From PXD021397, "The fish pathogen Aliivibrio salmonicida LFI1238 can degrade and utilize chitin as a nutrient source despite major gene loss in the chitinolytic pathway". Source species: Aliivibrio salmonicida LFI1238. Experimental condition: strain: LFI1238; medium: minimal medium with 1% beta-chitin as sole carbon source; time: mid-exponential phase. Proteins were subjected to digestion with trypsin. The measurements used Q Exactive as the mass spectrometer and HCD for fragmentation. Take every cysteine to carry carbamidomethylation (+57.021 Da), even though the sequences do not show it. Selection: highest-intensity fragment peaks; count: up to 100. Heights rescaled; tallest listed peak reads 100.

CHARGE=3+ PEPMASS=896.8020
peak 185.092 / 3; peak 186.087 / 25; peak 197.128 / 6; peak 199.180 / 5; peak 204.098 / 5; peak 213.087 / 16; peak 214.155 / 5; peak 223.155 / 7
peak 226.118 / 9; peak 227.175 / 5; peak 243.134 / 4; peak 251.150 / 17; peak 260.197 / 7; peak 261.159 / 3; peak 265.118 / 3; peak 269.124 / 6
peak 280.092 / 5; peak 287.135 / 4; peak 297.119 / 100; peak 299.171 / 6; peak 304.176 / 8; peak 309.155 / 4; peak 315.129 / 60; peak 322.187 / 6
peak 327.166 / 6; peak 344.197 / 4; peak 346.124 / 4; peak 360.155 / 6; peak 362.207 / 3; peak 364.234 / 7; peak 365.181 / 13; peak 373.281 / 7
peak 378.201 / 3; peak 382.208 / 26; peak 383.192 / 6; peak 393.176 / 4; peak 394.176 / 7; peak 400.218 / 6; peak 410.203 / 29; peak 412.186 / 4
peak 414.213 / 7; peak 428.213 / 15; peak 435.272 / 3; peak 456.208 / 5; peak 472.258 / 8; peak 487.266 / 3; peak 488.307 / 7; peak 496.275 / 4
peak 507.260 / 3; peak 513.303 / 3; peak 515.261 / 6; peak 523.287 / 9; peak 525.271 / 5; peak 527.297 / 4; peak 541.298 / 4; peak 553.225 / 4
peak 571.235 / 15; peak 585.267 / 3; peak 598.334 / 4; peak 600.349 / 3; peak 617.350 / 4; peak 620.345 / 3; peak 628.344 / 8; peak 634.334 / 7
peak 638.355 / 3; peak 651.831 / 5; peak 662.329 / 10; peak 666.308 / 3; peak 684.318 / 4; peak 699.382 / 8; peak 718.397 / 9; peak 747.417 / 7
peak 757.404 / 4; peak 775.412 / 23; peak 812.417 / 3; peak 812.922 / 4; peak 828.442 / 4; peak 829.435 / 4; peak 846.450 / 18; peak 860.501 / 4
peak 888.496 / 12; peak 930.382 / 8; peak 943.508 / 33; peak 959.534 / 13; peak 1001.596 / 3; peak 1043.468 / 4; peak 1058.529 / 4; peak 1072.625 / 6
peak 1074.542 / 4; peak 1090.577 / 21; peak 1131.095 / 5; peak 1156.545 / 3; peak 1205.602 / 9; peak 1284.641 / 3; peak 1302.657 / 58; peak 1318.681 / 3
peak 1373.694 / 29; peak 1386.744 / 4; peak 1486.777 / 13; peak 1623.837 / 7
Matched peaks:
- y2, 260.197
- y3, 373.281
- y4, 488.307
- y5, 617.350
- y6, 718.397
- y7, 846.450
- y8, 943.508
- y8^2, 472.258
- y9, 1090.577
- y10, 1205.602
- y11, 1302.657
- y11^2, 651.831
- y12, 1373.694
- y13, 1486.777
- y14, 1623.837
- y14^2, 812.417
- y19^2, 1131.095
- b3, 315.129
- b4, 428.213
- b5, 541.298
- b12, 1386.744
- y7-H2O, 828.442
- y7-NH3, 829.435
- y11-H2O, 1284.641
- b3-H2O, 297.119
- b4-H2O, 410.203
- b5-H2O, 523.287
- a3, 287.135
- a4, 400.218
- a5, 513.303
- internal-PD-CO, 185.092
- internal-GQ, 186.087
- internal-IL-CO, 199.180
- internal-PD, 213.087
- internal-LH-CO, 223.155
- internal-PQ, 226.118
- internal-IL, 227.175
- internal-LH, 251.150
- internal-LF, 261.159
- internal-TY, 265.118
- internal-GQI, 299.171
- internal-PQT-H2O, 309.155
- internal-HLA, 322.187
- internal-PQT, 327.166
- internal-LFT-H2O, 344.197
- internal-TED, 346.124
- internal-PDF, 360.155
- internal-LFT, 362.207
- internal-LHL, 364.234
- internal-TYL, 378.201
- internal-FTY-H2O, 394.176
- internal-FTY, 412.186
- internal-YLH, 414.213
- internal-LHLA, 435.272
- internal-PQTE, 456.208
- internal-TYLH, 515.261
- internal-LFTY, 525.271
- internal-YLHL, 527.297
- internal-PQTED, 571.235
- internal-PDFPQ, 585.267
- internal-PQTEDL, 684.318
- y14^2 isotope, 812.922
Shortlist:
- EGQILFTYLHLAPDFPQTEDLIK (secure, 99%)
Mods: none | Monoisotopic mass: 2687.3847 Da | Precursor mass error: -0.2 ppm | Bonds covered: 16 of 22 | Protein match: Alanine dehydrogenase (aladh, B6ENN0) | Residues: 87-109 | Taxon: Aliivibrio salmonicida | Residues the ladder does not order: E1-Q3, F6-L9, I22-K23